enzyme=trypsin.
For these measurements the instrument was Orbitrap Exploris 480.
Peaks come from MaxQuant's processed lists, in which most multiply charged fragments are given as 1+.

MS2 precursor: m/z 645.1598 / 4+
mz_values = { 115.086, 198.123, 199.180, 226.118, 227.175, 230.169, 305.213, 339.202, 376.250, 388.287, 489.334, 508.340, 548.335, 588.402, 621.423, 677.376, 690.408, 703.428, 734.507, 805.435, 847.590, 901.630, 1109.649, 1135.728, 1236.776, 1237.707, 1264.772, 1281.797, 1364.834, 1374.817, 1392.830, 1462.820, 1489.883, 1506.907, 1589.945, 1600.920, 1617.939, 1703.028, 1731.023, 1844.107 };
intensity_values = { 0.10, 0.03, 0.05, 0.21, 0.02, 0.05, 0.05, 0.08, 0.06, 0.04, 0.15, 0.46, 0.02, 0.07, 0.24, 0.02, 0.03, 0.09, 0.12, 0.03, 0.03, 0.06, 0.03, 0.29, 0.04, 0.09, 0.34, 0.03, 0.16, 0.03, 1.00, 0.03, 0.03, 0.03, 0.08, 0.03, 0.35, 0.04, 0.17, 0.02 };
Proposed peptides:
  [+304.2071]-ALVDK[+304.2071]EQPQLIILGK[+304.2071] (0.99)
Mass error: +0.5 ppm
Share of listed intensity explained: 91%
Bonds covered: 13 of 14
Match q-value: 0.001
Observed mass: 2576.610 Da
Residues the ladder does not order: G14-K15
Ion assignments: 198.123 (int QP-CO); 199.180 (int LI-CO); 226.118 (int QP); 227.175 (int LI); 305.213 (tag ion); 339.202 (int PQL); 376.250 (b1); 489.334 (b2); 508.340 (y2); 548.335 (int DK[+304.2071]); 588.402 (b3); 621.423 (y3); 677.376 (int DK[+304.2071]E); 690.408 (int K[+304.2071]EQ); 703.428 (b4); 734.507 (y4); 805.435 (int DK[+304.2071]EQ); 847.590 (y5); 1135.728 (b5); 1236.776 (a6); 1264.772 (b6); 1364.834 (a7); 1374.817 (b7-H2O); 1392.830 (b7); 1489.883 (b8); 1589.945 (a9); 1600.920 (b9-NH3); 1617.939 (b9); 1703.028 (a10); 1731.023 (b10); 1844.107 (b11)